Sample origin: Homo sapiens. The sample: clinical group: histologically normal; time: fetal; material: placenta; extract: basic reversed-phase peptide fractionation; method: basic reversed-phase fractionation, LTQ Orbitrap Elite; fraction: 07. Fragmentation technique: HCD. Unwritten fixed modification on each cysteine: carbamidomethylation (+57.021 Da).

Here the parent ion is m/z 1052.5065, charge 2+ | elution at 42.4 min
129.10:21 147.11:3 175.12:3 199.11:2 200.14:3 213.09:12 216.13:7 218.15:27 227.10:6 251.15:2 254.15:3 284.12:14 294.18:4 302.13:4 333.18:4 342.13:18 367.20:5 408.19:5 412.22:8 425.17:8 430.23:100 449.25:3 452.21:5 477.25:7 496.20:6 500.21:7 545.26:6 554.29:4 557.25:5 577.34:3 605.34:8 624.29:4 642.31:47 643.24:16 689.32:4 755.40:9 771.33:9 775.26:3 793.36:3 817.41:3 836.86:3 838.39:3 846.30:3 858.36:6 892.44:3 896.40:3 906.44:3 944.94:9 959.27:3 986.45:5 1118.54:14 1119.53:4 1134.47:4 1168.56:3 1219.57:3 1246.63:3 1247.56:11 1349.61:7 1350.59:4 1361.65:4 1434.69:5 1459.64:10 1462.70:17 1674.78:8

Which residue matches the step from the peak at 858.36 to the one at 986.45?
Difference 128.09, in line with lysine (K) (residue mass 128.09).

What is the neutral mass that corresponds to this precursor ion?
Neutral mass = 2 × (m/z − 1.00728) = 2102.998 Da.

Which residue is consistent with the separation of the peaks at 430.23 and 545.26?
The two peaks differ by 115.03; this matches aspartate (D), residue mass 115.03.

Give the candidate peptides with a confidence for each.
SKPEDWDKPEHIPDPDAK [99%]

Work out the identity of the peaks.
129.10: y1-H2O | 147.11: y1 | 199.11: b2-NH3 | 200.14: y2-H2O | 213.09: PD internal | 216.13: b2 | 218.15: y2 | 227.10: PE internal | 251.15: HI internal | 284.12: PDA internal | 333.18: y3 | 342.13: PED internal | 412.22: y4-H2O | 425.17: PDPD internal | 430.23: y4 | 477.25: PEHI internal | 496.20: PDPDA internal | 545.26: y5 | 557.25: b5 | 624.29: y6-H2O | 642.31: y6 | 643.24: PEDWD internal | 689.32: PEHIPD internal | 755.40: y7 | 771.33: PEDWDK internal | 858.36: b7 | 892.44: y8 | 896.40: y15++ | 944.94: y16++ | 986.45: b8 | 1118.54: y10 | 1246.63: y11 | 1349.61: b11 | 1361.65: y12 | 1434.69: a12 | 1462.70: b12 | 1674.78: b14

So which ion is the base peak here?
m/z 430.23 = y4; the last 4 residues (PDAK), charge 1+.

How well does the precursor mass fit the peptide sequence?
The m/z calculates to 1052.5027, so the error is +3.6 ppm.

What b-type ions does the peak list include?
b2, b5, b7, b8, b11, b12 and b14.

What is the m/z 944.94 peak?
The identity of the m/z 944.94 peak is y16++: the last 16 residues (PEDWDKPEHIPDPDAK), charge 2+.